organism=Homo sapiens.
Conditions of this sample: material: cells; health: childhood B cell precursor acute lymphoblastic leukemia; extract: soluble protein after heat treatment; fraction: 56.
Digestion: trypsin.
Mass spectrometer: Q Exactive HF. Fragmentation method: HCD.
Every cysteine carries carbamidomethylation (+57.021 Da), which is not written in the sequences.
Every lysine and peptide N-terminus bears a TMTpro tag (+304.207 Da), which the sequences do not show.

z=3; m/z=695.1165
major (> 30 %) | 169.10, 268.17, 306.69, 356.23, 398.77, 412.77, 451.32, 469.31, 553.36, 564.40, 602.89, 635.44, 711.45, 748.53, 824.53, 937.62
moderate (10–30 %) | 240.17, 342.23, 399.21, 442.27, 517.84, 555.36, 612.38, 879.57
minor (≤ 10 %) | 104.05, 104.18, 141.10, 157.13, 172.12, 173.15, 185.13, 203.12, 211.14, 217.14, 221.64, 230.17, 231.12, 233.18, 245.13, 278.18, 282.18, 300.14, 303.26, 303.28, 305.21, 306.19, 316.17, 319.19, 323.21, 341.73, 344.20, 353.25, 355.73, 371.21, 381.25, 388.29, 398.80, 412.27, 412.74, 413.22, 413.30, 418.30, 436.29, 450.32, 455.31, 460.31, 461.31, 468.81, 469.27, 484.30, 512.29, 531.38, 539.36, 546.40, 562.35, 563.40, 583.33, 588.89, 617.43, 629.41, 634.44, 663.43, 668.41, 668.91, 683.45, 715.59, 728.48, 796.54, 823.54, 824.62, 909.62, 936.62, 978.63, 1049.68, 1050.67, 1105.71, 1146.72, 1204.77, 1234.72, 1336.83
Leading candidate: HLGVILPAVMLALK, 99%
Elemental formula: C86[13C]14H173N19[15N]4O21S
Theoretical neutral mass: 2082.3248 Da
Error: +1.4 ppm
Backbone bonds with an ion: 13 of 13
From protein: Stalled ribosome sensor GCN1 (GCN1, Q92616)
Measured neutral mass: 2082.328 Da
Ions assigned: y_1 at 451.32; y_2 at 564.40; y_3 at 635.44; y_4 at 748.53; y_5 at 879.57; y_6 at 978.63; y_7 at 1049.68; y_8 at 1146.72; b_1 at 442.27; b_1(2+) at 221.64; b_2 at 555.36; b_2(2+) at 278.18; b_3 at 612.38; b_3(2+) at 306.69; b_4 at 711.45; b_4(2+) at 356.23; b_5 at 824.53; b_5(2+) at 412.77; b_6 at 937.62; b_6(2+) at 469.31; b_7(2+) at 517.84; b_8 at 1105.71; b_8(2+) at 553.36; b_9 at 1204.77; b_9(2+) at 602.89; b_10(2+) at 668.41; y_2-18 at 546.40; y_3-18 at 617.43; b_6-18(2+) at 460.31; a_4 at 683.45; a_5 at 796.54; a_6 at 909.62; internal PA-28 at 141.10; internal LA-28 at 157.13; internal PA at 169.10; internal LA at 185.13; internal VM-28 at 203.12; internal LP at 211.14; internal ML-28 at 217.14; internal VM at 231.12; internal ML at 245.13; internal PAV at 268.17; internal LPA at 282.18; internal MLA at 316.17; internal VML at 344.20; internal LPAV at 381.25; internal PAVM at 399.21; internal PAVML at 512.29; internal PAVMLA at 583.33; Imm-M at 104.05; cleaved tag at 305.21; b_10(2+) isotope at 668.91